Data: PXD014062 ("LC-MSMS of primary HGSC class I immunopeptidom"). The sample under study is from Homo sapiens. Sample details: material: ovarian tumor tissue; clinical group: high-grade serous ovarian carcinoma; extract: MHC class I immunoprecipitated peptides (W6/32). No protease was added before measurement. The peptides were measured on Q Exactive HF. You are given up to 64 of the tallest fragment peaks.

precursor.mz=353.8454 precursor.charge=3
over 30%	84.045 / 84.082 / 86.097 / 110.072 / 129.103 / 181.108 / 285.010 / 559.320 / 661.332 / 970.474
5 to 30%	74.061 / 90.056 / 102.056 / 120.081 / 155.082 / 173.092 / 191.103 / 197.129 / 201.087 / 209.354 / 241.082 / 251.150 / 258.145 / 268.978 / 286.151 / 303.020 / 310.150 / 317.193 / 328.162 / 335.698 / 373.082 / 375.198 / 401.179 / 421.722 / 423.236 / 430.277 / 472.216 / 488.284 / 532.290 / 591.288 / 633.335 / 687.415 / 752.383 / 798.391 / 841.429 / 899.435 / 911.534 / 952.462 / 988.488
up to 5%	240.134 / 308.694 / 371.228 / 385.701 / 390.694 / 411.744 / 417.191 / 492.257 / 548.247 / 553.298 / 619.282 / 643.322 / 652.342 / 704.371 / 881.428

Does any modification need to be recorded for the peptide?
None.

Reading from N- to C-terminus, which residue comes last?
A (alanine).

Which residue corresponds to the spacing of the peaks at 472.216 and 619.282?
The spacing of 147.066 matches phenylalanine (F), whose residue mass is 147.068.

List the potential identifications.
- AERDFIHTA	confident

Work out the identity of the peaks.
[(74.061, "imm. T"), (84.045, "imm. E-H2O"), (86.097, "imm. L/I"), (90.056, "y1+"), (102.056, "imm. E"), (110.072, "imm. H"), (120.081, "imm. F"), (173.092, "a2+"), (191.103, "y2+"), (201.087, "b2+"), (310.150, "y3-H2O+"), (328.162, "y3+"), (401.179, "ERD internal"), (423.236, "y4-H2O+"), (472.216, "b4+"), (532.290, "RDFI internal"), (548.247, "ERDF internal"), (591.288, "a5+"), (619.282, "b5+"), (841.429, "y7-H2O+"), (952.462, "b8-H2O+"), (970.474, "b8+"), (988.488, "y8+")]

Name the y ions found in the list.
y1, y2, y3 and y8.